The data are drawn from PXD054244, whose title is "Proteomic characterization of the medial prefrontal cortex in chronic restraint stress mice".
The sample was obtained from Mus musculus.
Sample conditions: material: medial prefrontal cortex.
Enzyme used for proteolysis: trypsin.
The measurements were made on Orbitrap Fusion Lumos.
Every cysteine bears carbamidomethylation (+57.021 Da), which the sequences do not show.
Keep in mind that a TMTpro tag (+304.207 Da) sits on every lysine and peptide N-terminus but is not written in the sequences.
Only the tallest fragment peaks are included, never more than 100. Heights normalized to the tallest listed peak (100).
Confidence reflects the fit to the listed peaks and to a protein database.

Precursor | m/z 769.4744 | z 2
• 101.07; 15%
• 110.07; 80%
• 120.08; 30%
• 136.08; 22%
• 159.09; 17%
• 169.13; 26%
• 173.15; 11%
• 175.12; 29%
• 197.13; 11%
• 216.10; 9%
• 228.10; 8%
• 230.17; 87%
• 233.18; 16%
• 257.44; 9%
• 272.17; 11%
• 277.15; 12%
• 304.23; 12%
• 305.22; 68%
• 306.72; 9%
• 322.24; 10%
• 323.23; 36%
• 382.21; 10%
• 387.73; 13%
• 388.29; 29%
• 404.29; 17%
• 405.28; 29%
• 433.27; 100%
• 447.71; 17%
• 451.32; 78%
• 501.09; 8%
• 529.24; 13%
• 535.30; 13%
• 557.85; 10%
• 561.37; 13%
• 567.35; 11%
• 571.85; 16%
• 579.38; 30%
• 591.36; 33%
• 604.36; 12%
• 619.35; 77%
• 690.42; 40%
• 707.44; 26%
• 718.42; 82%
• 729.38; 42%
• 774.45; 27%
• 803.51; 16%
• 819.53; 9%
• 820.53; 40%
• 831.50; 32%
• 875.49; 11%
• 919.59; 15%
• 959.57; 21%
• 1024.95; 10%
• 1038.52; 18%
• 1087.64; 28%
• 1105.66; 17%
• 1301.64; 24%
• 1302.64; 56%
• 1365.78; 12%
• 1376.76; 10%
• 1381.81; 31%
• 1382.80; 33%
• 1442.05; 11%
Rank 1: QWVLQQK
Assignment confidence: 99%
PTMs: only the fixed ones
Formula: C59[13C]14H118N14[15N]4O17
Precursor mass error: +4.5 ppm
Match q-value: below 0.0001
Protein's organism: Mus musculus
Observed mass: 1536.934 Da
Stretches of unproven order: none
What each peak is:
101.07	imm(Q)
159.09	imm(W)
305.22	cleaved tag
405.28	a1+
433.27	b1+
451.32	y1+
561.37	y2-H2O+
579.38	y2+
591.36	a2+
619.35	b2+
690.42	a3+
707.44	y3+
718.42	b3+
803.51	y4-NH3+
820.53	y4+
831.50	b4+
919.59	y5+
959.57	b5+
1087.64	b6+